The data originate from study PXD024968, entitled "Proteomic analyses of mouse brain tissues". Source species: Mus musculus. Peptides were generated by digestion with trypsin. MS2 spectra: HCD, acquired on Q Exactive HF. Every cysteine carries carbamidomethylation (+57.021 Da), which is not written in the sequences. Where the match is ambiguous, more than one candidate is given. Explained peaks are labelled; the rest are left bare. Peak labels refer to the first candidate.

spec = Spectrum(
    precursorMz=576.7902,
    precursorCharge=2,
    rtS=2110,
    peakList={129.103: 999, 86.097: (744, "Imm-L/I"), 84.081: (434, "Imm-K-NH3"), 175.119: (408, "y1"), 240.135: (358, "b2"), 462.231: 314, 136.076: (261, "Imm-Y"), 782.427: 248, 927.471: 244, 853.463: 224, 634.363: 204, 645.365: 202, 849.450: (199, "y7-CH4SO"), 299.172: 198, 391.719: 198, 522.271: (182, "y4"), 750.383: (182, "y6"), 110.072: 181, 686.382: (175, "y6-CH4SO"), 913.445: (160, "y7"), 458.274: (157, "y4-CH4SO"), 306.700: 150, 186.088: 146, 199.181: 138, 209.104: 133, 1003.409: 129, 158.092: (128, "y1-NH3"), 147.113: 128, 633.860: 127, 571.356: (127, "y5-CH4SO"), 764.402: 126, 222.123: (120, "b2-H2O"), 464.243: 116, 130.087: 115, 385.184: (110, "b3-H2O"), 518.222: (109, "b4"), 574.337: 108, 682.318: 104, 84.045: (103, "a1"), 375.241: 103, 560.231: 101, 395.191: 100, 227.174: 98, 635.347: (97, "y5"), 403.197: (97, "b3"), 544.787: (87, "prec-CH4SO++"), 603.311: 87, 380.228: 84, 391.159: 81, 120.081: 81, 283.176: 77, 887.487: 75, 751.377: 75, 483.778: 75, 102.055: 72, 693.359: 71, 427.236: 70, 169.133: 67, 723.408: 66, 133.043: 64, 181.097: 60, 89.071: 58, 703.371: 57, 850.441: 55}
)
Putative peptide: (pyro)-QKYDIM(ox)TVR - 99%
Molecular formula: C50H81N13O16S
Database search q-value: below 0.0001
Source protein: Isoform B1e16 of Troponin T, fast skeletal muscle (Tnnt3, Q9QZ47-7)
Position in protein: 220-228
Precursor neutral mass: 1151.566 Da
Likely co-fragmented peptide: NALAHALQSAR/2 at m/z 576.32, with 186.088 is b2; 299.172 is b3; 645.365 is y6; 782.427 is y7; 853.463 is y8